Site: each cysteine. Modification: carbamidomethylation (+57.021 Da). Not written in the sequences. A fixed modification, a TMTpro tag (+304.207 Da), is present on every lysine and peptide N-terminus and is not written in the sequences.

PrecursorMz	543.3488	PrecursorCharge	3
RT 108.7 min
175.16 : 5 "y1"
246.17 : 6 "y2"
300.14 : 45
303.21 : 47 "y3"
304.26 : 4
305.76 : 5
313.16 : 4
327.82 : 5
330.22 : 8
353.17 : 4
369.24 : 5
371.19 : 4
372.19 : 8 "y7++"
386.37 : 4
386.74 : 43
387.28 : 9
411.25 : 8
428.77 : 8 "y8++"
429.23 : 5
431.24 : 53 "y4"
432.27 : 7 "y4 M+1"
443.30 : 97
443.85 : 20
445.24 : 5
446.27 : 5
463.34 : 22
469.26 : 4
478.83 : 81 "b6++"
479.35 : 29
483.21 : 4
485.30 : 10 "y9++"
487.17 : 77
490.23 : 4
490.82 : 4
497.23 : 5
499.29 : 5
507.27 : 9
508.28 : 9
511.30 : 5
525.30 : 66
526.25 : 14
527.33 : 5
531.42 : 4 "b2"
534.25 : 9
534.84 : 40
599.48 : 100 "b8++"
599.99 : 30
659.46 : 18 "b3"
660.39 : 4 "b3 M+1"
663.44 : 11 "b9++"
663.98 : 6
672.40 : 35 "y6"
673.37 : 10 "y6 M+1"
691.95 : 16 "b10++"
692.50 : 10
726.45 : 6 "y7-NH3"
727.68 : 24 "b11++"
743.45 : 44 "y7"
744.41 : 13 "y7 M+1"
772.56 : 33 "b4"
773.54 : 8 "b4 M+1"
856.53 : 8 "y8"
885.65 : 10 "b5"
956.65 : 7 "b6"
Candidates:
1. LLQLLAQIQGAR (confidence 0.90)
Mods: only the fixed ones
Chemical formula: C67[13C]7H131N19[15N]2O19
Precursor error: +8.6 ppm
Explained intensity: 47%
Protein match: O-methyltransferase (KY5_2405, A0A291Q7E9)
Position in protein: 48-59
Neutral mass: 1627.025 Da
Stretches of unproven order: L1-L2, Q7-I8

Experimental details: The sample derives from Streptomyces formicae. Sample details: material: whole-cell biomass; medium: SFM agar; time: 5 days growth. Enzyme: trypsin. The instrument was Orbitrap Eclipse, and the fragmentation method was CID. Fragment masses are of low resolution, good to about 0.5 m/z.